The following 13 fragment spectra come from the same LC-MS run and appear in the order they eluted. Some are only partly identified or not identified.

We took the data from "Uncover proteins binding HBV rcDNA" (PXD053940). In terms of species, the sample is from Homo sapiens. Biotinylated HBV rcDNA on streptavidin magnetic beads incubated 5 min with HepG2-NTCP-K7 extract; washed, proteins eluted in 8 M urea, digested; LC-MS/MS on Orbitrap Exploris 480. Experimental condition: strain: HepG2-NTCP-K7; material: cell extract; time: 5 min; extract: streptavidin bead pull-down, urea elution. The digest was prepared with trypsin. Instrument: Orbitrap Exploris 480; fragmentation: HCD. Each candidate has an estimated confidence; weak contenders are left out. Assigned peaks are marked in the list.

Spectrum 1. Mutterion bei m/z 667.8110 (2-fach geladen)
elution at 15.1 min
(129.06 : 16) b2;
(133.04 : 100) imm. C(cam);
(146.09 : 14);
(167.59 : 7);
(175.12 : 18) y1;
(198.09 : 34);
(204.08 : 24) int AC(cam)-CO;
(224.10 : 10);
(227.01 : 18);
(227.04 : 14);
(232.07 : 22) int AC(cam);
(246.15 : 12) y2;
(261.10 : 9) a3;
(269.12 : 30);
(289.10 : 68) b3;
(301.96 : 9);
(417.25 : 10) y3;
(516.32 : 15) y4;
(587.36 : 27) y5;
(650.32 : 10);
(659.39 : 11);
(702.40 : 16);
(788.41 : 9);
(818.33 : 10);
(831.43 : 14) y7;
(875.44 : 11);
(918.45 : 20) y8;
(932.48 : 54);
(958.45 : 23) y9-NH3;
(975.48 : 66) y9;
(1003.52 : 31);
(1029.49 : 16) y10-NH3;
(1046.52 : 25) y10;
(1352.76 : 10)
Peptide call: GAC(cam)AGSEDAVK(carb)AR (0.90)
Source protein: Spectrin alpha chain, non-erythrocytic 1 (SPTAN1, Q13813)

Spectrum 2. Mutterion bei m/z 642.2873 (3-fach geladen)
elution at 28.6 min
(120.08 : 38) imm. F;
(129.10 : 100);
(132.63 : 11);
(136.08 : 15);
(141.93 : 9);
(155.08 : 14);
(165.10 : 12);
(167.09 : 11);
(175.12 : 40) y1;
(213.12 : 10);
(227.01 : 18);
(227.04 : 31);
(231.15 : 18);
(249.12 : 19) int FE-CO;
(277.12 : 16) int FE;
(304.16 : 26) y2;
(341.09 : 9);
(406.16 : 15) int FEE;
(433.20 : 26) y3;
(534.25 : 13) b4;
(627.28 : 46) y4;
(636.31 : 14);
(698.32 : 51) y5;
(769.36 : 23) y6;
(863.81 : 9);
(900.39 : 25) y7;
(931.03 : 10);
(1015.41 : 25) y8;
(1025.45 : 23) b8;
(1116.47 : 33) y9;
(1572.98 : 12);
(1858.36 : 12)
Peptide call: KFEEFQTDMAAH(cam)EER (0.75)

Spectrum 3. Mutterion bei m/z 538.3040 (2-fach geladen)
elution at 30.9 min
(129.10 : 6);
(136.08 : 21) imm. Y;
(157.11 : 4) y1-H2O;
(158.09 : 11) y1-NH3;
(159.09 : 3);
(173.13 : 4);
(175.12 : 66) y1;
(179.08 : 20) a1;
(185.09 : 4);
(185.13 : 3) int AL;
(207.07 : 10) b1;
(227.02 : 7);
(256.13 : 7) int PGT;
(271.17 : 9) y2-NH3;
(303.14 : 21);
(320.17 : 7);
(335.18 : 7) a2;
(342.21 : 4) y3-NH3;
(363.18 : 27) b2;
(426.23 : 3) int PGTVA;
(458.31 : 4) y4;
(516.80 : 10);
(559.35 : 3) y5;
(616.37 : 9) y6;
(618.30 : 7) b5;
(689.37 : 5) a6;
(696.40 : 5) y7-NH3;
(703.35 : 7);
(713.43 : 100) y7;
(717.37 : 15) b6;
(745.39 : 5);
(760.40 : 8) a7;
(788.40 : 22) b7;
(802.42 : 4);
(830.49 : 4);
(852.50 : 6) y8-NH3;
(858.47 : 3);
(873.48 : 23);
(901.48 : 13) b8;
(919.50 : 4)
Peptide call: (carb)-YRPGTVALR (0.85)

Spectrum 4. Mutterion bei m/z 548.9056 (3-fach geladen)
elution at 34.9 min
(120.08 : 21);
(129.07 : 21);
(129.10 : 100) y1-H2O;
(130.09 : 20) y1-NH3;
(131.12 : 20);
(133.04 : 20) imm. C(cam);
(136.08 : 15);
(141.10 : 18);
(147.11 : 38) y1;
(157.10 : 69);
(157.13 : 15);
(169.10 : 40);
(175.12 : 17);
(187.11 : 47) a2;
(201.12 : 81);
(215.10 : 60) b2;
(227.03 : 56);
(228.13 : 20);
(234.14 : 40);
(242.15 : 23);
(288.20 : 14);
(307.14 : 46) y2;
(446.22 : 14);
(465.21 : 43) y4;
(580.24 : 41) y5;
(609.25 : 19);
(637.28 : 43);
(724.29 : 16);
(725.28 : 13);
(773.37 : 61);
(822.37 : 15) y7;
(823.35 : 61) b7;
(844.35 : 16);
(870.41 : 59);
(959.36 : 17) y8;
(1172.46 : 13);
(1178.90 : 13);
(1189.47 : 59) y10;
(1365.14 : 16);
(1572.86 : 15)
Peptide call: VDIQTEDLEDGTC(cam)K plus a sodium ion in place of a proton (+21.982 Da), site not determined (0.90)
Source protein: Filamin-B (FLNB, O75369)

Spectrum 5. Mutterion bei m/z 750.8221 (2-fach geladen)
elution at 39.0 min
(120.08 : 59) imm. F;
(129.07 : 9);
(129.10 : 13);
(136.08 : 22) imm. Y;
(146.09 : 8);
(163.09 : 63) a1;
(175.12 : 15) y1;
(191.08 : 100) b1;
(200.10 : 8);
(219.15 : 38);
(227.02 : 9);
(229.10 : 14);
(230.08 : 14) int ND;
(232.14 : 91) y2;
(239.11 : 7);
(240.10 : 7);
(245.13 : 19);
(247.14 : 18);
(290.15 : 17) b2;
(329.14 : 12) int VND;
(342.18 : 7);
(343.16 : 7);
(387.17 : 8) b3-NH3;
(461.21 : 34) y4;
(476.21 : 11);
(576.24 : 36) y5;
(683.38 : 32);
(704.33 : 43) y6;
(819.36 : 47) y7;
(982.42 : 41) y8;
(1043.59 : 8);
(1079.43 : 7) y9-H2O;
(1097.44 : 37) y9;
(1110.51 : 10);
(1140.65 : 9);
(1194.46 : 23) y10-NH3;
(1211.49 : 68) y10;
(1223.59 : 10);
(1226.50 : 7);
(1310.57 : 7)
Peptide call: (carb)-FVNDYDKDNDGR (0.90)
Source protein: Reticulocalbin-2 (RCN2, Q14257)

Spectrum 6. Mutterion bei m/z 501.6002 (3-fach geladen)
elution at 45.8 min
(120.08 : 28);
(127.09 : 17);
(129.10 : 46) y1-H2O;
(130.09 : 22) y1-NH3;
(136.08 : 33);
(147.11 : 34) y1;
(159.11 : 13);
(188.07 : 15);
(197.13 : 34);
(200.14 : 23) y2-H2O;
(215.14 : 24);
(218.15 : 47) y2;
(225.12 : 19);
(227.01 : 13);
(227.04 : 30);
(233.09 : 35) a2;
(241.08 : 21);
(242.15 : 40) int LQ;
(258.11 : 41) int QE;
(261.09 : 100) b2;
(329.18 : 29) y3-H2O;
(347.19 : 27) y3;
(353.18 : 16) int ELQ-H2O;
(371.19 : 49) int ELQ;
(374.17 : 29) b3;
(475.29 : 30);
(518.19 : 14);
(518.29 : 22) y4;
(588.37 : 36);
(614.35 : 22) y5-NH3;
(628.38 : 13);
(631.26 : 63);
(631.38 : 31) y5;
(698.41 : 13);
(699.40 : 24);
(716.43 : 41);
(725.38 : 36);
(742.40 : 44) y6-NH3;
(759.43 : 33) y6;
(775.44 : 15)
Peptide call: MELQEIQLK(carb)EAK (0.45); MEIQEIQLK(carb)EAK (0.45)
These differ only by I and L, which have the same mass.

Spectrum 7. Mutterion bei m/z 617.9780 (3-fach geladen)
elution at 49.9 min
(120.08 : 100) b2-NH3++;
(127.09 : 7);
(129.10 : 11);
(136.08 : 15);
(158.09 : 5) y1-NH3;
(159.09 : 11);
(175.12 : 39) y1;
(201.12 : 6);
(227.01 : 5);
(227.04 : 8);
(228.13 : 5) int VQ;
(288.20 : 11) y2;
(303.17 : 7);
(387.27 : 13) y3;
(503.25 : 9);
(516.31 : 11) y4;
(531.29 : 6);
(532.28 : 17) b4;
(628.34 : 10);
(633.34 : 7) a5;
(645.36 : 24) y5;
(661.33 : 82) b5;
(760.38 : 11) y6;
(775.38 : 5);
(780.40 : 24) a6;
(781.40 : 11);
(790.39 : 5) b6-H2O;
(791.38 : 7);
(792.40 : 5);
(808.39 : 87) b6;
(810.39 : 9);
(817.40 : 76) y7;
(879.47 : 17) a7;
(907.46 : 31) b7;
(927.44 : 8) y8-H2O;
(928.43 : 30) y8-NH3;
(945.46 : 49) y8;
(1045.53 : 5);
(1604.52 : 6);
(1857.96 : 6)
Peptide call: RVFEEFVQGDEEVLR (0.99)
Source protein: Inositol-trisphosphate 3-kinase A (ITPKA, P23677)

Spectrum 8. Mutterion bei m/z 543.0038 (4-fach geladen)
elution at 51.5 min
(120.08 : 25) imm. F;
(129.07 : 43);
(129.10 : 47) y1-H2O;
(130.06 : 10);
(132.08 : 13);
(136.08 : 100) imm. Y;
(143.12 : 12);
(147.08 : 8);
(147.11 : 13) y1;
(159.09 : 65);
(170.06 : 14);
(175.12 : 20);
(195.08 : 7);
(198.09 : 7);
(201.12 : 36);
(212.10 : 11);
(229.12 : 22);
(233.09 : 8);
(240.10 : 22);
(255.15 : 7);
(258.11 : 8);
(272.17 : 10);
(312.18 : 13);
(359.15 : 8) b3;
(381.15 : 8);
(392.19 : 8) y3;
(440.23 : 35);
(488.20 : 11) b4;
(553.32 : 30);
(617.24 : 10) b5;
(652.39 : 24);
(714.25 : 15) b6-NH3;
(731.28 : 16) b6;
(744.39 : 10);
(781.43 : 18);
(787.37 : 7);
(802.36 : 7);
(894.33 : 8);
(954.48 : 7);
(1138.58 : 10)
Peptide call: KDDEENYLDLFSHK(carb)NMK (0.35)

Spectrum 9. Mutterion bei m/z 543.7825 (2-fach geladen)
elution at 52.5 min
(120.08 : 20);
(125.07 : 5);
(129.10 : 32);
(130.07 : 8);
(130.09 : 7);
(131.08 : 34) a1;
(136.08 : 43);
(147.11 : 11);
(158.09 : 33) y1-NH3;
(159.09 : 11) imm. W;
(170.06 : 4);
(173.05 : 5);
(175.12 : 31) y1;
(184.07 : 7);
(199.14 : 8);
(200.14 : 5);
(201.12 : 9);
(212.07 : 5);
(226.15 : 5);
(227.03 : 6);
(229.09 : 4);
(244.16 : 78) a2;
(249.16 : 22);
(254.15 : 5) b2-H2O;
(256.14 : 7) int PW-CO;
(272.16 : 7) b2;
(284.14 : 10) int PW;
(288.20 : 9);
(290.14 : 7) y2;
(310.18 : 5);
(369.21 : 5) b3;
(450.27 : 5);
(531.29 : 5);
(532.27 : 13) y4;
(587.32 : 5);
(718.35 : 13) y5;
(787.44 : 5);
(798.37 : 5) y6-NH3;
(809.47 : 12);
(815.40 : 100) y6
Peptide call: (cam)-TIPWLEDR (0.70)

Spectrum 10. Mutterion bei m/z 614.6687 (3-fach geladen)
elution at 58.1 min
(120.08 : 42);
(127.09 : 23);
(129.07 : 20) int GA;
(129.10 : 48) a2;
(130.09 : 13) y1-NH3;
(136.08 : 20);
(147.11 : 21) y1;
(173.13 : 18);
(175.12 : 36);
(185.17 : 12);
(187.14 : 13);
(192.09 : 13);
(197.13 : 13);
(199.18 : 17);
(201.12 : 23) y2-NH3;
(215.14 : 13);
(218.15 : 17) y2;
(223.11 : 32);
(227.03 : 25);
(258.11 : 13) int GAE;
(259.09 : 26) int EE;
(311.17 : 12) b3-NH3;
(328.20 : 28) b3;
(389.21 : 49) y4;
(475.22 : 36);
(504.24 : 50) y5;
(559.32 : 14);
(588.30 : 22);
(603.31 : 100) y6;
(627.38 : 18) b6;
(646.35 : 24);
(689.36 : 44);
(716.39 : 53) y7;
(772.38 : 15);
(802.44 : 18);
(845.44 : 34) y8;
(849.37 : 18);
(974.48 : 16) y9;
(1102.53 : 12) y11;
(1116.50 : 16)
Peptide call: GVK(carb)LVSIGAEEIVDGNAK (0.80); (carb)-GVKLVSIGAEEIVDGNAK (0.10)
The fragments leave the site open.
Source protein: Alpha-actinin-4 (ACTN4, O43707)

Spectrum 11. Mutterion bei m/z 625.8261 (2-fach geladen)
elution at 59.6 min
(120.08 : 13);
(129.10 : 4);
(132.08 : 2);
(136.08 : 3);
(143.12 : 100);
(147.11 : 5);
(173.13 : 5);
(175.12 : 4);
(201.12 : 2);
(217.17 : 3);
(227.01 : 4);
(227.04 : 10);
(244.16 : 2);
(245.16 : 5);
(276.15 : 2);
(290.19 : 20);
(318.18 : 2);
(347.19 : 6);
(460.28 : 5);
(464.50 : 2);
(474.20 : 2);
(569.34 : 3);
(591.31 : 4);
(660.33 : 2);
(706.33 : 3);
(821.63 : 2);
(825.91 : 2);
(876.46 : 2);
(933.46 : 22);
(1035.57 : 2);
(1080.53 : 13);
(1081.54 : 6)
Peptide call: unknown

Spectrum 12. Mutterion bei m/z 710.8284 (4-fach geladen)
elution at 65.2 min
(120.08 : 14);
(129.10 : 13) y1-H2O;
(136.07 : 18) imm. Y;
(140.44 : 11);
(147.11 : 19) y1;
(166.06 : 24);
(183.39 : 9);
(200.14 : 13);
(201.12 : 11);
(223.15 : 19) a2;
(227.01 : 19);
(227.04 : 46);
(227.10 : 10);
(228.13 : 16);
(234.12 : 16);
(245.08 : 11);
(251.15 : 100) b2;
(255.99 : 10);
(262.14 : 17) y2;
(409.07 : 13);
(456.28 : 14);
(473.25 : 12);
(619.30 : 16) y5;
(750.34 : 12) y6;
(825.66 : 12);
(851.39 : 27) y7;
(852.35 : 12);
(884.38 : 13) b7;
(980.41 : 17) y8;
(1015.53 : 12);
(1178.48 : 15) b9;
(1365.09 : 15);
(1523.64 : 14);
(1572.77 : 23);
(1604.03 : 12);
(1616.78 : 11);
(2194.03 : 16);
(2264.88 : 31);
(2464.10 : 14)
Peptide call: LHPEEYDYMKDIVVQETMEDIDK (0.90)
Source protein: Calumenin (CALU, O43852)

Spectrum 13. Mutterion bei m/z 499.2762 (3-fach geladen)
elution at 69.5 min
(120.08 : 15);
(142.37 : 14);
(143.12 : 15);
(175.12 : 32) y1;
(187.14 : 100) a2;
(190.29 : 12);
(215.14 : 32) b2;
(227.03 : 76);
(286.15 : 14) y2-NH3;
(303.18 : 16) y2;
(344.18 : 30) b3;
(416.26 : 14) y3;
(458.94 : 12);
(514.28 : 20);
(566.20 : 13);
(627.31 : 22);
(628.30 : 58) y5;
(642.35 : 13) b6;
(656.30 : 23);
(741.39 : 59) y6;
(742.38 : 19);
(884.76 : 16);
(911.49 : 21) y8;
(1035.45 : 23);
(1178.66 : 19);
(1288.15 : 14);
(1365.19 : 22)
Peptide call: TLELQGLIN(-nh3)DLQR (0.75)